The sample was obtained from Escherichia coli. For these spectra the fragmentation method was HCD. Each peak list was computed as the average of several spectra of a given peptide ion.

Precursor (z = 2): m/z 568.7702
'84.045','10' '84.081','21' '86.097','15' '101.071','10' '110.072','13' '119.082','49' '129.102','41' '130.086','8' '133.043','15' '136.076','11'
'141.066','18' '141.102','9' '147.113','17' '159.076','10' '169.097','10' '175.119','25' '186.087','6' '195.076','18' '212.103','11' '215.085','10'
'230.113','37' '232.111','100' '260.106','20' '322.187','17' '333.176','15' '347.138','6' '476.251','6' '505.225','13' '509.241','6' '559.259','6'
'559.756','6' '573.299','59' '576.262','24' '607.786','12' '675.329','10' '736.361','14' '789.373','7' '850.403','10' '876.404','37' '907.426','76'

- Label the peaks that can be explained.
  m/z 84.045: immonium E-H2O
m/z 101.071: immonium Q
m/z 136.076: immonium Y
m/z 175.119: y1
m/z 212.103: b2-H2O
m/z 230.113: b2
m/z 476.251: y4
m/z 509.241: y9-H2O^2
m/z 573.299: y5
m/z 736.361: y6
m/z 850.403: y7
m/z 907.426: y8

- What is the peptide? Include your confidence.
  * TQGNYPATER, probability 99%

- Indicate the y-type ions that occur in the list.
  y1, y4, y5, y6, y7 and y8.

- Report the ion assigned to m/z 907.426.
  Identity of m/z 907.426: y8 - the last 8 residues (GNYPATER), charge 1+.

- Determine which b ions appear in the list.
  b2.